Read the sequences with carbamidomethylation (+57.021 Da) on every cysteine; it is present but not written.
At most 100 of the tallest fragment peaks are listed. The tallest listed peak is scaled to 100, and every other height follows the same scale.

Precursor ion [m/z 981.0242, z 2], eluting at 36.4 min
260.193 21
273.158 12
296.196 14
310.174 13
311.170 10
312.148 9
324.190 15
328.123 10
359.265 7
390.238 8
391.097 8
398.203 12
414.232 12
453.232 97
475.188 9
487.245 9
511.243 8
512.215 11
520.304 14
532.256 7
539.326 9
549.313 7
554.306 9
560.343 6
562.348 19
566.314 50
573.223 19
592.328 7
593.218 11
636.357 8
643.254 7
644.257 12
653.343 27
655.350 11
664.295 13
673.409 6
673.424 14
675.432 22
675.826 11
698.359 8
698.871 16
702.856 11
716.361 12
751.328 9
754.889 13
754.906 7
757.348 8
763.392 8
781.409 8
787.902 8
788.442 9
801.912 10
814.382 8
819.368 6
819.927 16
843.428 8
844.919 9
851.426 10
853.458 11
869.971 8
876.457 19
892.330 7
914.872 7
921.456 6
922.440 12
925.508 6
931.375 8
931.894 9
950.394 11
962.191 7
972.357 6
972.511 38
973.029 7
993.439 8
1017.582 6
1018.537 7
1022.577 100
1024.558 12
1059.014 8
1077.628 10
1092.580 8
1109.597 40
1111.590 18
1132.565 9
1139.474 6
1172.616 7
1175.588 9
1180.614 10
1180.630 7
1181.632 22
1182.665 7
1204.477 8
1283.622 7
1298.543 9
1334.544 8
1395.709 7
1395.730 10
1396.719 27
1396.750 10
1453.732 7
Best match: [Glu->pyro-Glu]-ELVELSQASPHDISNVLK [0.75]; alternatively other [0.25]
Neutral mass: 1960.034 Da
Fragment assignments: y(9) 1022.58, b(4) 453.23, b(5) 566.31, y(10) 1109.60, parent-NH3^2 972.51, b(6) 653.34, y(2) 260.19, b(3) 324.19, y(6) 673.42, a(3) 296.20, internal ISNV 414.23, b(9)-NH3 922.44, b(16)^2 851.43, y(13) 1395.73, y(7) 788.44, y(10)-NH3 1092.58, b(7)-H2O 763.39, y(13)^2 698.36, b(7) 781.41, b(10)-H2O 1018.54, y(11) 1180.63, y(14)^2 754.91, y(3) 359.27, y(5) 560.34, b(9)-H2O 921.46, y(8) 925.51

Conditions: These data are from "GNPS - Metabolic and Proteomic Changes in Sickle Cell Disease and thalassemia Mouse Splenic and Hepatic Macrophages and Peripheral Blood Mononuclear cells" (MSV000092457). Sample: Mus musculus. Conditions of this sample: material: spleen macrophages; health: beta-thalassemia; genotype: Hbbth3/+ (heterozygous beta1/beta2 globin deletion). The proteins had been digested by trypsin. Acquisition was done on timsTOF Pro 2.